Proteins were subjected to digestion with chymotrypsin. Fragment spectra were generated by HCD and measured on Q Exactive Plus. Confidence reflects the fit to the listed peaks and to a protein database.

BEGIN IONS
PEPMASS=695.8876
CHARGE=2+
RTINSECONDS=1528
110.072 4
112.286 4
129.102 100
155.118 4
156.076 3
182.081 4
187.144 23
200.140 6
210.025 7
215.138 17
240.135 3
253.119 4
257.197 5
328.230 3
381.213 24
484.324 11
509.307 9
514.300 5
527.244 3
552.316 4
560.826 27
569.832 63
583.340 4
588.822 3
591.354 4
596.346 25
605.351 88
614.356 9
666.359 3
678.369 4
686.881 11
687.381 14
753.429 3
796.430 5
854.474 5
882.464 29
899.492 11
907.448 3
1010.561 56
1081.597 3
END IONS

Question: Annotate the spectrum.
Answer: 182.081 y1 | 187.144 a2 | 200.140 int. KA | 215.138 b2 | 253.119 y2 | 257.197 int. KK | 381.213 y3 | 484.324 b4 | 509.307 y4 | 527.244 int. PDGEK | 560.826 b10-H2O++ | 569.832 b10++ | 588.822 y10++ | 596.346 b11-H2O++ | 605.351 b11++ | 686.881 prec-H2O++ | 687.381 prec-H2O++ isotope | 753.429 b7 | 854.474 a8 | 882.464 b8 | 907.448 y8 | 1010.561 b9

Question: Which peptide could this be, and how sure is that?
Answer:
  TLIRPDGEKKAY, 99%